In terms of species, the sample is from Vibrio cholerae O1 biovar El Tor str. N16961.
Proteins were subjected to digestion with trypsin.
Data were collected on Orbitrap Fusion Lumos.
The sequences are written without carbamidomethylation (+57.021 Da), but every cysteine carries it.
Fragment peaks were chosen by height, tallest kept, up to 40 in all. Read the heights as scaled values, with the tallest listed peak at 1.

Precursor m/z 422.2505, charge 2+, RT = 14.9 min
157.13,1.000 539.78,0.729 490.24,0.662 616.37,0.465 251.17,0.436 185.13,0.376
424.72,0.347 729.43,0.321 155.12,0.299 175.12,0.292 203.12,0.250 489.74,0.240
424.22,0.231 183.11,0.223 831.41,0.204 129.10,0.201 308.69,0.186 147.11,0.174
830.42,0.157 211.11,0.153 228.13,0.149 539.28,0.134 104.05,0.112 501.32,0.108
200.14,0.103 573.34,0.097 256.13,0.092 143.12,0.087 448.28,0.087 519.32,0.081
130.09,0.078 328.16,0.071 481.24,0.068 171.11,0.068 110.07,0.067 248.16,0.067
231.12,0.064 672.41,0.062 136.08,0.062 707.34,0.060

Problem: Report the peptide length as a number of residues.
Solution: 8 residues long.

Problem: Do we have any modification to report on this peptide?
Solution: Modifications to report: none.

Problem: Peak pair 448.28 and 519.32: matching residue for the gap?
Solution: Delta = 71.04; match: alanine (A) (residue mass 71.04).

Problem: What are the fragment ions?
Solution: 147.11 y1 +K, 248.16 y2 +T, 448.28 y4 +SL, 519.32 y5 +A, 616.37 y6 +P, 308.69 y6^2, 228.13 b2 +LN, 129.10 y1-H2O, 130.09 y1-NH3, 211.11 b2-NH3, 200.14 a2

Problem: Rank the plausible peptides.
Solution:
- LNPASLTK [firm]

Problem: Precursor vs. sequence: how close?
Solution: The deviation from the calculated m/z of 422.2504 is +0.3 ppm.

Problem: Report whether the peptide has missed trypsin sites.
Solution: Zero.

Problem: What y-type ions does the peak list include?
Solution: y1, y2, y4, y5 and y6.

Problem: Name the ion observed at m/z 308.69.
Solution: The peak at m/z 308.69 is y6^2: the last 6 residues (PASLTK), charge 2+.